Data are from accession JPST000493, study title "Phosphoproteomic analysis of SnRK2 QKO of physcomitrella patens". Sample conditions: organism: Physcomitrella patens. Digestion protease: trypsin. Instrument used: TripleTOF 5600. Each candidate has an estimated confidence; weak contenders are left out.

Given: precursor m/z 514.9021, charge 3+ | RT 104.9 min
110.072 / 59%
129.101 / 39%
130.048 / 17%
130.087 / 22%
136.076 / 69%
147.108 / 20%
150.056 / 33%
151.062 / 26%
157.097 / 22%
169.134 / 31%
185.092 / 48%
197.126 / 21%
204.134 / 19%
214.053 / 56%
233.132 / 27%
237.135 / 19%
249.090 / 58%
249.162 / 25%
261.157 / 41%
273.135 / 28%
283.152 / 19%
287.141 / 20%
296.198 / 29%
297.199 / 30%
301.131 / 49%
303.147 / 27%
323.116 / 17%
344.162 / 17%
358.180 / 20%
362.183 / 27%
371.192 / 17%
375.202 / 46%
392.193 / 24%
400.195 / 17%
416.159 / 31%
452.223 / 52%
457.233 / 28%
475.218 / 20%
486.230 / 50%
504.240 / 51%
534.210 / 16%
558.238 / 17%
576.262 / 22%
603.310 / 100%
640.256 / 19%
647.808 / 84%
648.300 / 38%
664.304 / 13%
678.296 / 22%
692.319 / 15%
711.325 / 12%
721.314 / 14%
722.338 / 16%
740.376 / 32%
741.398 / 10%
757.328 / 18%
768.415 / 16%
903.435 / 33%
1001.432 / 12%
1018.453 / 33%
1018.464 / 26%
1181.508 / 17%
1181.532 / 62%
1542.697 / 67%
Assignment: TM[Oxidation]LYDYHVENGGK, near certain
PTMs: oxidation on M2
Elemental formula: C67H99N17O23S
Theoretical neutral mass: 1541.6820 Da
Share of listed intensity explained: 59%
Cleavages seen: 11 of 12
Precursor neutral mass: 1541.684 Da
Residues whose order the peaks leave open: G12-K13
Matched peaks: 204.134 (y2) | 261.157 (y3) | 375.202 (y4) | 504.240 (y5) | 603.310 (y6) | 740.376 (y7) | 903.435 (y8) | 452.223 (y8^2+) | 1018.453 (y9) | 1181.532 (y10) | 647.808 (y11^2+) | 721.314 (y12^2+) | 249.090 (b2) | 640.256 (b5) | 129.101 (y1-H2O) | 130.087 (y1-NH3) | 486.230 (y5-H2O) | 1001.432 (y9-NH3) | 185.092 (b2-CH4SO) | 344.162 (b3-H2O) | 1542.697 (precursor) | 237.135 (HV internal) | 273.135 (YH-CO internal) | 301.131 (YH internal) | 400.195 (YHV internal) | 416.159 (DYH internal) | 110.072 (H immonium) | 136.076 (Y immonium)